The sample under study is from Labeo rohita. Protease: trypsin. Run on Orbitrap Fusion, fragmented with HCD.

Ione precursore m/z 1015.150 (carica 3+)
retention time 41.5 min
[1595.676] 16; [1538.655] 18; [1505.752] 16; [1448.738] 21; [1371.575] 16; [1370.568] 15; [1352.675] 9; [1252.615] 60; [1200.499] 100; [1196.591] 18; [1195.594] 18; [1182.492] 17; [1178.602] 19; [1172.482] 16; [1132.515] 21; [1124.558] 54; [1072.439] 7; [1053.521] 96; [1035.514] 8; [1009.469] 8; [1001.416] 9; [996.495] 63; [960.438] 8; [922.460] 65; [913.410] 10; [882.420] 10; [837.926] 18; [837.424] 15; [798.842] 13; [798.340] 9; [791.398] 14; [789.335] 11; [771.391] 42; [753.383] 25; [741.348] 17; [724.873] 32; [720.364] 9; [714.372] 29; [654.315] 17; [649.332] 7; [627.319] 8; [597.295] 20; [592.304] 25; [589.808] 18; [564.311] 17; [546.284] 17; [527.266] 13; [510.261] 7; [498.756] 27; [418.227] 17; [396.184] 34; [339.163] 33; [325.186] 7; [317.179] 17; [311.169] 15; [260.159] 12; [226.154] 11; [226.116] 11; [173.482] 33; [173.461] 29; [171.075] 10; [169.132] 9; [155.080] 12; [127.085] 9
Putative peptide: GETGDSGPKGDAGAP[+15.9949]GPAGPVGAAGPQGPAGATGP[+15.9949]K [about even, 40%]
Measured neutral mass: 3042.428 Da
Identified fragments:
260.159  y2
317.179  y3
418.227  y4
546.284  y6
714.372  y8
771.391  y9
996.495  y11
498.756  y11^2+
1053.521  y12
527.266  y12^2+
1124.558  y13
1195.594  y14
1252.615  y15
1448.738  y17
724.873  y17^2+
1505.752  y18
753.383  y18^2+
837.424  y20^2+
922.460  y22^2+
1001.416  b11
1072.439  b12
1200.499  b14
1370.568  b16
1538.655  b18
1595.676  b19
798.340  b19^2+
960.438  b23^2+
882.420  y10-NH3
1035.514  y12-H2O
1182.492  b14-H2O
789.335  b19-H2O^2+
1009.469  parent-NH3^3+
127.085  internal GP-CO
155.080  internal GP
171.075  internal P[+15.9949]G
226.116  internal PQ
226.154  internal PK
311.169  internal GPVG
325.186  internal AGPV
339.163  internal AP[+15.9949]GP
396.184  internal P[+15.9949]GPAG
798.842  b19^2+ iso1
837.926  y20^2+ iso1
1196.591  y14 iso1
1371.575  b16 iso1